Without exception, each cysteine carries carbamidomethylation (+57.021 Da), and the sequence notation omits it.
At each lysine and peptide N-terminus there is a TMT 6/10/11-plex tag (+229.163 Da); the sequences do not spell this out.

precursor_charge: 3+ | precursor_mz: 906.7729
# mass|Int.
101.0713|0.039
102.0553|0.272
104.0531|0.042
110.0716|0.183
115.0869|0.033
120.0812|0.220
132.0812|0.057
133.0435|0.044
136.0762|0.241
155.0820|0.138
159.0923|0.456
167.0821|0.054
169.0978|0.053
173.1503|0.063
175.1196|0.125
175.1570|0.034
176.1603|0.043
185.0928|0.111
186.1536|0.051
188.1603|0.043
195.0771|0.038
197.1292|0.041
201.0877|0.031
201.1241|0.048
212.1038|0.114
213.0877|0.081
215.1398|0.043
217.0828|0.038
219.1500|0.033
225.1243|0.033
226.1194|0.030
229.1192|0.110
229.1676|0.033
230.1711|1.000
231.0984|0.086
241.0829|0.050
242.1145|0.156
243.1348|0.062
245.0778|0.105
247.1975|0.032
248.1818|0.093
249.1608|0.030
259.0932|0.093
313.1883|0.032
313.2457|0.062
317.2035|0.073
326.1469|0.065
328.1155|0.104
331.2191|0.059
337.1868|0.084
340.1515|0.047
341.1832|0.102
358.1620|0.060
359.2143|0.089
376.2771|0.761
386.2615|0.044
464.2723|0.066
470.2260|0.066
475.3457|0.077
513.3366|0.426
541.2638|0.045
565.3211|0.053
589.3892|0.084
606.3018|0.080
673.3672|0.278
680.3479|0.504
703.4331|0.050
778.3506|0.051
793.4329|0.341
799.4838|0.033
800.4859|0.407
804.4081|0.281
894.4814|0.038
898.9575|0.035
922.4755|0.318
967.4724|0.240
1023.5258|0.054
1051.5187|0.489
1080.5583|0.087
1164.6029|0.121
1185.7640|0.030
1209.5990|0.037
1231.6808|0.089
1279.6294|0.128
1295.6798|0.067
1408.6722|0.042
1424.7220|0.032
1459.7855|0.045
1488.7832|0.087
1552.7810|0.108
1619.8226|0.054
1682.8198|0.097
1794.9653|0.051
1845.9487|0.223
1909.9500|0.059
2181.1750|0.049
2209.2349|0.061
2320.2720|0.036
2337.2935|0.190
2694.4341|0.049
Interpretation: SFTDLEELDETELYMCHK 99%
Modifications: only the fixed ones; Formula: C113[13C]8H186N24[15N]2O40S2; Calculated mass: 2717.2970 Da; Error: -0.1 ppm; Matched intensity: 61%; Bonds covered: 17 of 17; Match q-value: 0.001; Protein match: Ubiquitin carboxyl-terminal hydrolase 3 (USP3, Q9Y6I4); Location: 370-387; Neutral mass: 2717.297 Da; Order not fixed by the main ion series: none
Peak identities:
m/z 376.2771: y1
m/z 513.3366: y2
m/z 673.3672: y3
m/z 337.1868: y3++
m/z 804.4081: y4
m/z 967.4724: y5
m/z 1080.5583: y6
m/z 1209.5990: y7
m/z 317.2035: b1
m/z 464.2723: b2
m/z 565.3211: b3
m/z 680.3479: b4
m/z 793.4329: b5
m/z 922.4755: b6
m/z 1051.5187: b7
m/z 1164.6029: b8
m/z 1279.6294: b9
m/z 1408.6722: b10
m/z 894.4814: a6
m/z 1023.5258: a7
m/z 201.1241: internal-DL-CO
m/z 213.0877: internal-ET-H2O
m/z 215.1398: internal-LE-CO
m/z 217.0828: internal-TD
m/z 225.1243: internal-LE-H2O
m/z 229.1192: internal-DL
m/z 231.0984: internal-ET
m/z 241.0829: internal-EE-H2O
m/z 243.1348: internal-LE
m/z 245.0778: internal-DE
m/z 259.0932: internal-EE
m/z 340.1515: internal-DLE-H2O
m/z 358.1620: internal-DLE
m/z 102.0553: E immonium
m/z 104.0531: M immonium
m/z 110.0716: H immonium
m/z 120.0812: F immonium
m/z 133.0435: C(cam) immonium
m/z 136.0762: Y immonium
m/z 230.1711: tag ion

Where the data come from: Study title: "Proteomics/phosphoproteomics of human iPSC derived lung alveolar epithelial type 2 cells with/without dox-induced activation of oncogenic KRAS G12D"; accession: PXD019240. The specimen is from Homo sapiens. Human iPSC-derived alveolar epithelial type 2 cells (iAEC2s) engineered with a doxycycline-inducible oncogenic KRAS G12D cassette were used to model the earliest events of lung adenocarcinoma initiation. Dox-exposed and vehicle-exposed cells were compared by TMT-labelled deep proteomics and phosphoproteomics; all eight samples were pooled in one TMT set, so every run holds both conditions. Recorded for this sample: strain: iPSC line with NKX2-1 GFP and SFTPC tdTomato reporters; material: iPSC-derived alveolar epithelial type 2 cells; genotype: doxycycline-inducible KRAS G12D in AAVS1; extract: whole proteome; tmt mix: doxycycline vs vehicle. Proteolysis: trypsin. Spectrometer: Q Exactive HF-X. Charge deconvolution was applied to those fragments whose charge was readable.